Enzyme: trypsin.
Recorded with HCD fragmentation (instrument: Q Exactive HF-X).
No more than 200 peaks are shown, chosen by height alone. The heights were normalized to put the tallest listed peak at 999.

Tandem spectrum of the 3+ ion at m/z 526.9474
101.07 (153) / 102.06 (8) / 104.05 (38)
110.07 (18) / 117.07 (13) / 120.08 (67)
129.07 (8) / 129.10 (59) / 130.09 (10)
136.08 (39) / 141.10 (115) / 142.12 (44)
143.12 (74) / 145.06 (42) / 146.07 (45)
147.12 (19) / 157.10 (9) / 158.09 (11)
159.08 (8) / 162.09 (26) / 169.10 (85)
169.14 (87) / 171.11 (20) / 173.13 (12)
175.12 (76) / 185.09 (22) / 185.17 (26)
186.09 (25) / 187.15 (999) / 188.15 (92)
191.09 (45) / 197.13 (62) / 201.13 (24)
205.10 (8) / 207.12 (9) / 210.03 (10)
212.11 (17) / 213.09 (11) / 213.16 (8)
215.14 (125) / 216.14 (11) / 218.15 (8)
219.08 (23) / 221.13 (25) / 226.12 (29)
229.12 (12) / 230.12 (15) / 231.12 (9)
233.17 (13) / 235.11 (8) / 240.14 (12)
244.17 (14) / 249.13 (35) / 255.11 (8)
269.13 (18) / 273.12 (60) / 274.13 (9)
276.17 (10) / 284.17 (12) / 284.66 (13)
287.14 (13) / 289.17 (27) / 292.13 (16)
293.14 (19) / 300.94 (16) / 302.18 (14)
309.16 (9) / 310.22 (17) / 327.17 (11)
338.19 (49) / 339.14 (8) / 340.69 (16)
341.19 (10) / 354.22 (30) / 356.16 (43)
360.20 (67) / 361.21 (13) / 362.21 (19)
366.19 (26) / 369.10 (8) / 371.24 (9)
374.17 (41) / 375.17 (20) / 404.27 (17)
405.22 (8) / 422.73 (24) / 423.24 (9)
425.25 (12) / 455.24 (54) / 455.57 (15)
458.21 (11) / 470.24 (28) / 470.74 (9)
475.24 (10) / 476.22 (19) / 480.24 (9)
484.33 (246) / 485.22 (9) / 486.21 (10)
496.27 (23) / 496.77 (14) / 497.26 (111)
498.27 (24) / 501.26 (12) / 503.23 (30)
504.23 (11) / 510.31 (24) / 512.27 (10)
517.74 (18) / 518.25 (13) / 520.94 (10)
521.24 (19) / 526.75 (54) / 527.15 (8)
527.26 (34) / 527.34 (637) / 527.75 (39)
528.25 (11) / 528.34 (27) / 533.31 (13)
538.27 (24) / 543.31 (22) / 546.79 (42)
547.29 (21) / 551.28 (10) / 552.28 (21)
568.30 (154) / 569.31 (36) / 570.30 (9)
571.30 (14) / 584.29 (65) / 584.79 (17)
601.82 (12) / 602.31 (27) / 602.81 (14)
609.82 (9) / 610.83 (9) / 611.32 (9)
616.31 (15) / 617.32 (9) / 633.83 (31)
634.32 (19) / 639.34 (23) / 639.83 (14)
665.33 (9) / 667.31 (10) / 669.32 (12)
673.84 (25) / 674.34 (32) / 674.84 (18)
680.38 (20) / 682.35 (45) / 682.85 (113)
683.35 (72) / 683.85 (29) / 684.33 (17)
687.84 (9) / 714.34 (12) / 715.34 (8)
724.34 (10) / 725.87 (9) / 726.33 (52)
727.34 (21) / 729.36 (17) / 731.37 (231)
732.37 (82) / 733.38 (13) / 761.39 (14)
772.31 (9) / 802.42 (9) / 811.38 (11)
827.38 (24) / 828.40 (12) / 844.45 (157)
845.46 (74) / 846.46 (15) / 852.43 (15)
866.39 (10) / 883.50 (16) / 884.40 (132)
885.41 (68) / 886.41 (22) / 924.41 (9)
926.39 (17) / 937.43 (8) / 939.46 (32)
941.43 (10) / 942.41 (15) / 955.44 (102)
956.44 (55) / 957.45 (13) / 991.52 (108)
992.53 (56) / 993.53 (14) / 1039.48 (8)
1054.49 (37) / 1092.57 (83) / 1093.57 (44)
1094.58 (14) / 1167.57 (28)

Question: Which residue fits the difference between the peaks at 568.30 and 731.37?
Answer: Gap: 163.07 | Match: tyrosine (Y) | Residue mass: 163.06

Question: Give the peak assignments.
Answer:
* 187.15 = a2
* 731.37 = y6
* 844.45 = y7
* 568.30 = y5
* 101.07 = immonium Q
* 215.14 = b2
* 682.85 = y12^2
* 497.26 = y4
* 991.52 = y8
* 188.15 = a2 M+1
* 1092.57 = y9
* 732.37 = y6 M+1
* 175.12 = y1
* 845.46 = y7 M+1
* 683.35 = y12^2 M+1
* 360.20 = y3
* 120.08 = immonium F
* 197.13 = b2-H2O
* 273.12 = internal SGQ
* 992.53 = y8 M+1
* 1093.57 = y9 M+1
* 546.79 = y9^2
* 145.06 = internal SG
* 374.17 = internal SGQT
* 136.08 = immonium Y
* 569.31 = y5 M+1
* 249.13 = internal TF
* 674.34 = y12-NH3^2
* 683.85 = y12^2 M+2
* 602.31 = y10-NH3^2
* 289.17 = y2
* 366.19 = y6^2
* 673.84 = y12-H2O^2
* 221.13 = internal TF-CO
* 186.09 = internal GQ
* 538.27 = y9-NH3^2
* 201.13 = internal IS
* 422.73 = y7^2
* 498.27 = y4 M+1
* 639.34 = y11^2
* 496.27 = y8^2
* 547.29 = y9^2 M+1
* 375.17 = internal SGQT M+1
* 362.21 = internal TFL
* 674.84 = y12-NH3^2 M+1
* 110.07 = immonium H
* 269.13 = internal GQT-H2O
* 212.11 = internal QT-H2O
* 846.46 = y7 M+2
* 230.12 = internal QT
* 602.81 = y10-NH3^2 M+1
* 302.18 = b3
* 993.53 = y8 M+2
* 639.83 = y11^2 M+1
* 496.77 = y8^2 M+1
* 1094.58 = y9 M+2
* 117.07 = internal SG-CO
* 361.21 = y3 M+1
* 284.66 = y5^2
* 733.38 = y6 M+2
* 287.14 = internal GQT
* 284.17 = b3-H2O
* 714.34 = y6-NH3
* 173.13 = internal IS-CO
* 601.82 = y10-H2O^2
* 216.14 = b2 M+1
* 158.09 = y1-NH3
* 551.28 = y5-NH3
* 520.94 = prec-H2O^3
* 274.13 = internal SGQ M+1
* 480.24 = y4-NH3
* 423.24 = y7^2 M+1
* 231.12 = internal TF-H2O
* 207.12 = internal YA-CO
* 715.34 = y6-NH3 M+1
* 255.11 = internal SGQ-H2O
* 235.11 = internal YA

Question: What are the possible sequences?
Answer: TISGQTFLYAHANR
P(correct): 99%

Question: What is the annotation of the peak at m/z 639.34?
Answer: The peak at m/z 639.34 belongs to y11^2, i.e. the last 11 residues (GQTFLYAHANR), charge 2+.

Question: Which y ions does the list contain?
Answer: y1, y2, y3, y4, y5, y6, y7, y8, y9, y11 and y12.